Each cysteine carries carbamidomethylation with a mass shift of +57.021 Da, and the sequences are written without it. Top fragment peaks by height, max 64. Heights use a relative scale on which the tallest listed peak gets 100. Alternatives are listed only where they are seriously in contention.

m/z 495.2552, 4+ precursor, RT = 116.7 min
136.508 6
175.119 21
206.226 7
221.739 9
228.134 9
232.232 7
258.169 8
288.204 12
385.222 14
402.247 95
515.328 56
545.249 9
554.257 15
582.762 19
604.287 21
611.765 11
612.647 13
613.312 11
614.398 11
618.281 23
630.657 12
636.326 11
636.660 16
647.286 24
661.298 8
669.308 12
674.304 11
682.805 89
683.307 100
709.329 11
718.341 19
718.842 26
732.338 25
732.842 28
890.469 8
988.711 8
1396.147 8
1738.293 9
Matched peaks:
175.12 y1
288.20 y2
402.25 y3
515.33 y4
258.17 y4^2
614.40 y5
612.65 y16^3
636.33 y17^3
582.76 b11^2
618.28 b12^2
682.81 b13^2
732.34 b14^2
385.22 y3-NH3
674.30 b13-NH3^2
228.13 int IN
636.66 y17^3 13C
683.31 b13^2 13C
732.84 b14^2 13C
Best hit: AADQLAKEGIEAEVINLR, carrying a potassium ion in place of a proton (+37.956 Da) at an undetermined site (confidence 0.90)
Observed mass: 1976.992 Da

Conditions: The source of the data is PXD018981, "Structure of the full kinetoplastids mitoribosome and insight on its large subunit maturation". The study's record names Leishmania tarentolae and Trypanosoma cruzi cruzi. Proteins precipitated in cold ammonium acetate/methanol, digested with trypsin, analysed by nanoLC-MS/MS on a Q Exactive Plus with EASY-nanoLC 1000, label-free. Proteins were proteolysed with trypsin.